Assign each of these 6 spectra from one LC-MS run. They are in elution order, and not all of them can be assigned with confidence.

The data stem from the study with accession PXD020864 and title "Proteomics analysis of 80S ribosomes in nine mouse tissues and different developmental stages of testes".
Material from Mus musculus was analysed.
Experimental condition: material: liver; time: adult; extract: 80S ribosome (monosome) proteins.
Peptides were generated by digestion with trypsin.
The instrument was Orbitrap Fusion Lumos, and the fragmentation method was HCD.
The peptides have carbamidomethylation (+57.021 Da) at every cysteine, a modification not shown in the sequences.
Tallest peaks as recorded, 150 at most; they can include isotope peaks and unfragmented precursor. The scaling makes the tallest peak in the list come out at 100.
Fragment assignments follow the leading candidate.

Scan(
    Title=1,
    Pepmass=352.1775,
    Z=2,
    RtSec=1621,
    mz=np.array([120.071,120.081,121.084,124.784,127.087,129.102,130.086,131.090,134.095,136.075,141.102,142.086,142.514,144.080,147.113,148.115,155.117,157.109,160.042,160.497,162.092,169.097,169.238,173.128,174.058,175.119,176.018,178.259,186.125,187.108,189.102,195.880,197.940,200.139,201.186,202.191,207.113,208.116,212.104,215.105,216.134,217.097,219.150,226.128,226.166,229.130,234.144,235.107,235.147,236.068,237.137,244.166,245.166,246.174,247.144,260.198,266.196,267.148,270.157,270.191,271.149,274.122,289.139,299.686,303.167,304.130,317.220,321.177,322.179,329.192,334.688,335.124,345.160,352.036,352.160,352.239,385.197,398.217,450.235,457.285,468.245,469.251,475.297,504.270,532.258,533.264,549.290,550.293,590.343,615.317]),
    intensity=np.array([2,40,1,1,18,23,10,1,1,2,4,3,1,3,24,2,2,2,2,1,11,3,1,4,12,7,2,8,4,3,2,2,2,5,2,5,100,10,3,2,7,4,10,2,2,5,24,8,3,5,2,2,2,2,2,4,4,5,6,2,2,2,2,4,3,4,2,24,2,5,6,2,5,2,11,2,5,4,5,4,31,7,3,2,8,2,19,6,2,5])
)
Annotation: none
Best match: no confident match

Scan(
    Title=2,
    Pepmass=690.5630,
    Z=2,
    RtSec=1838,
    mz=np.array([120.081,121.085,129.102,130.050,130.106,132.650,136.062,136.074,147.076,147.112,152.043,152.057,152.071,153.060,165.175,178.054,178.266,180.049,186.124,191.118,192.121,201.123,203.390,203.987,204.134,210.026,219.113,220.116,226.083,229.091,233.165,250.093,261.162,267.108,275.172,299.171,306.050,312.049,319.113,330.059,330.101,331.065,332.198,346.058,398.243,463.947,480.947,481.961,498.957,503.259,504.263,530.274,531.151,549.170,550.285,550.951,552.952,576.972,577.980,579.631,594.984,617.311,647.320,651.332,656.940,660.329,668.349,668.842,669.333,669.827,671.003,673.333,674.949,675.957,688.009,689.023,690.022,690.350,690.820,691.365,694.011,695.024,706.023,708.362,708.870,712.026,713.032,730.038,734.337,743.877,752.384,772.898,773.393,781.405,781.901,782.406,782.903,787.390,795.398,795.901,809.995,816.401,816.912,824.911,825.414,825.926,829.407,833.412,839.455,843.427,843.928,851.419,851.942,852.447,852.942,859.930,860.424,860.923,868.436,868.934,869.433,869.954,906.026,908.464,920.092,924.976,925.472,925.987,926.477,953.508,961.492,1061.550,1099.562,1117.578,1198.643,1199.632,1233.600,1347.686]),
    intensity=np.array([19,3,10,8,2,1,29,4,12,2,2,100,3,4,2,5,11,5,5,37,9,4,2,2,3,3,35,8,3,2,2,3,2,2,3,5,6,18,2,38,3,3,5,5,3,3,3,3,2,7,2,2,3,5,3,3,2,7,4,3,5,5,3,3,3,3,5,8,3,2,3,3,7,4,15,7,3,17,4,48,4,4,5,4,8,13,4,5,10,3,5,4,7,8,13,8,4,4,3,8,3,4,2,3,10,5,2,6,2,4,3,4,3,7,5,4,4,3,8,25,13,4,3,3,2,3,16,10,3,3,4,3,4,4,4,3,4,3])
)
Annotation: none
Best match: no reliable match

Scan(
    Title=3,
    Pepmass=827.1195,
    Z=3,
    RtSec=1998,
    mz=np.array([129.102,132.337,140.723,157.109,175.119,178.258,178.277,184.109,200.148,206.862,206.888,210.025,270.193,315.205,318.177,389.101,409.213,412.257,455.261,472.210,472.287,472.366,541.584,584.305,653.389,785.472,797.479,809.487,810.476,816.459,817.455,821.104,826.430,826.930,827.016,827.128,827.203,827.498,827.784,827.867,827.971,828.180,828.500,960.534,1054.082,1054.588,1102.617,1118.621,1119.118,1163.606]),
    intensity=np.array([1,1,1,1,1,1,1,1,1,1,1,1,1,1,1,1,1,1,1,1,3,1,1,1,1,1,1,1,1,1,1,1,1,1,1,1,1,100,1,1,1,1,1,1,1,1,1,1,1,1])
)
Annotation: none
Best match: no reliable match

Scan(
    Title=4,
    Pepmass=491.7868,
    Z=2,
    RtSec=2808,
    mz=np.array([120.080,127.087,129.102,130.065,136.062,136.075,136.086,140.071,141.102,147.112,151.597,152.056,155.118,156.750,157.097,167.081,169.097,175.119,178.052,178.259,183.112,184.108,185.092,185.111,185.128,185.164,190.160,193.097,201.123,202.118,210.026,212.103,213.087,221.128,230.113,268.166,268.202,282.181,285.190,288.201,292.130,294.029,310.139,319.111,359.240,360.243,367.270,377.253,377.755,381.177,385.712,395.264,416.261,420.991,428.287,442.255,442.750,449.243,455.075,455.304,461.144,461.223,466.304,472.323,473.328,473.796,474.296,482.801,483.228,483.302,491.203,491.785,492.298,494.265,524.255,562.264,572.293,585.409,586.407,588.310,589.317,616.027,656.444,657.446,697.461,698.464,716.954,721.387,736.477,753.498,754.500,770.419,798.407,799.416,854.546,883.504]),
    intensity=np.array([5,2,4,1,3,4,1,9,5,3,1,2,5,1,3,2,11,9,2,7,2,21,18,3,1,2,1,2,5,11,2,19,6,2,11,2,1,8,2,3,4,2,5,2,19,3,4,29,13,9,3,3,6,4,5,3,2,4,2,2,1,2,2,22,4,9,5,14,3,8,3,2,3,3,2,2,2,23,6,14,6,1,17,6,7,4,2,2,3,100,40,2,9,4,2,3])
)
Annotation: 175.119 = y1+ +R, 288.201 = y2+ +L, 359.240 = y3+ +A, 472.323 = y4+ +L, 213.087 = b2+ +[Gln->pyro-Glu]-QT, 185.092 = a2+, 491.785 = precursor++, 360.243 = y3+ isotope, 473.328 = y4+ isotope
Best match: [Gln->pyro-Glu]-QTAVQLALR (confidence 45%)

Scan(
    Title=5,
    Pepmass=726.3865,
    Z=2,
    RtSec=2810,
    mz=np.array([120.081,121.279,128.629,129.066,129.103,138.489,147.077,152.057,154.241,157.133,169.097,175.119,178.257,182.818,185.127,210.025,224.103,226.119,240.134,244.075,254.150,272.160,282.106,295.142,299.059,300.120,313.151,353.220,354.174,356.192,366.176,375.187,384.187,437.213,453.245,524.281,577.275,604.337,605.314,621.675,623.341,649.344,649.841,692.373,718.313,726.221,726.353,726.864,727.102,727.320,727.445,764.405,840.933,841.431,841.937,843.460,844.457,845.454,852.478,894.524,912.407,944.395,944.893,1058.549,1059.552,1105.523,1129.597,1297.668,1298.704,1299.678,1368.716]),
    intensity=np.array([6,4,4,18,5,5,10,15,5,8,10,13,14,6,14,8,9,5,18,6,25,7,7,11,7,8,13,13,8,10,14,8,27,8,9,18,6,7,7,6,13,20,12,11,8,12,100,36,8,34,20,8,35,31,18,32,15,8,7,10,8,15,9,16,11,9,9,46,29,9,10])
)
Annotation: none
Best match: no reliable match

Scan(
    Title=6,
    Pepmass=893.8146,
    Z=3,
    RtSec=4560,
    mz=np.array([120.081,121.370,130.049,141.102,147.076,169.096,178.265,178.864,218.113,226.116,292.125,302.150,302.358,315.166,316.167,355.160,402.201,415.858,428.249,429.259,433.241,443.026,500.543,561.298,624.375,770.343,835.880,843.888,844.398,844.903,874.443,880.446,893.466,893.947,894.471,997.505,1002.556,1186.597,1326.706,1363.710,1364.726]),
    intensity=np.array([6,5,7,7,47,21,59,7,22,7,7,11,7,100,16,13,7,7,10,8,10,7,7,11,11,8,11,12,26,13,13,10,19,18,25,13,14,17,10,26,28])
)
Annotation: 147.076 = y1+ +Q, 218.113 = y2+ +A, 315.166 = y3+ +P, 428.249 = y4+ +L, 433.241 = b4+, 561.298 = b5+ +Q, 1002.556 = b9+, 130.049 = y1-NH3+, 302.150 = b3-H2O+, 355.160 = internal PQE, 120.081 = imm(F), 316.167 = y3+ isotope
Best match: ATFLQISQIPQENSAIKEPGVLPAQ (confidence 90%)
Calculated monoisotopic mass: 2678.4279 Da | Species: Mus musculus